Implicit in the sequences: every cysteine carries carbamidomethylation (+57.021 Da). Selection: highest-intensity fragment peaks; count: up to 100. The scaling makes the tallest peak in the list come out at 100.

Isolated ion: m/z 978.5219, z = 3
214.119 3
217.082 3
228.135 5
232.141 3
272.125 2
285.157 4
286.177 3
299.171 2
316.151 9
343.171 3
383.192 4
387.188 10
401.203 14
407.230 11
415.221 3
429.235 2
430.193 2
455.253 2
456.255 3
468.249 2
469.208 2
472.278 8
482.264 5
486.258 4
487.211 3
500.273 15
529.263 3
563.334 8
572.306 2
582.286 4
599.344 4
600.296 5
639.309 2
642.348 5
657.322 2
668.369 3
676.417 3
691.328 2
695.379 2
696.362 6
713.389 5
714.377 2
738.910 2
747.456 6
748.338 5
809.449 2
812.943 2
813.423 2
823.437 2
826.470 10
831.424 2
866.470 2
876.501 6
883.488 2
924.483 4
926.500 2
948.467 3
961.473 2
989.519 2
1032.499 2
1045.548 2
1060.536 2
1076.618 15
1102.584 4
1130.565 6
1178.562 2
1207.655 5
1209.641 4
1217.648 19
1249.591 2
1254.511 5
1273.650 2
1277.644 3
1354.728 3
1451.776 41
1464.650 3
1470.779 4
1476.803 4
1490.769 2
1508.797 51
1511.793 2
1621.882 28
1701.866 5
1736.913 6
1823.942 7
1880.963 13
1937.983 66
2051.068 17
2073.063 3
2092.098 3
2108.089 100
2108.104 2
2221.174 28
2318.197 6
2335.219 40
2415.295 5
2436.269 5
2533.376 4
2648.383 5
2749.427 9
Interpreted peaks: 407.230 y3+, 563.334 y4+, 676.417 y5+, 747.456 y6+, 876.501 y7+, 1076.618 y9+, 1207.655 y10+, 1354.728 y11+, 1451.776 y12+, 1508.797 y13+, 1621.882 y14+, 1736.913 y15+, 1823.942 y16+, 1880.963 y17+, 1937.983 y18+, 2051.068 y19+, 2108.089 y20+, 2221.174 y21+, 2335.219 y22+, 1217.648 y23++, 2533.376 y24+, 2648.383 y25+, 2749.427 y26+, 286.177 b3+, 401.203 b4+, 500.273 b5+, 599.344 b6+, 713.389 b7+, 826.470 b8+, 883.488 b9+, 1045.548 y20-H2O++, 1102.584 y21-NH3++, 2318.197 y22-NH3+, 383.192 b4-H2O+, 482.264 b5-H2O+, 695.379 b7-H2O+, 696.362 b7-NH3+, 809.449 b8-NH3+, 866.470 b9-NH3+, 472.278 a5+, 214.119 int(VN), 217.082 int(TD), 228.135 int(NI), 285.157 int(NIG), 316.151 int(TDV), 415.221 int(TDVV), 429.235 int(ITDV)
Shortlist:
1) AITDVVNIGIGGSDLGPFMVTEALRPYK	0.99
Elemental formula: C132H213N33O40S
Theoretical neutral mass: 2932.5368 Da
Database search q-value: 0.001
Species: Enterobacter cloacae
Precursor neutral mass: 2932.544 Da
Order not shown by the fragments: A1-I2, V20-T21, P26-K28

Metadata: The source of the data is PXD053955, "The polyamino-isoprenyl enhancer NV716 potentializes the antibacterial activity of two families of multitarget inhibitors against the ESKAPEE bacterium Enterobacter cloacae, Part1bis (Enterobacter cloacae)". Source species: Enterobacter cloacae. Conditions of this sample: strain: ATCC 23355; material: cell lysate; extract: streptavidin enrichment of click-labelled proteins. Proteolysis: trypsin. Measured on Q Exactive Plus. Peaks come from MaxQuant's processed lists, in which most multiply charged fragments are given as 1+.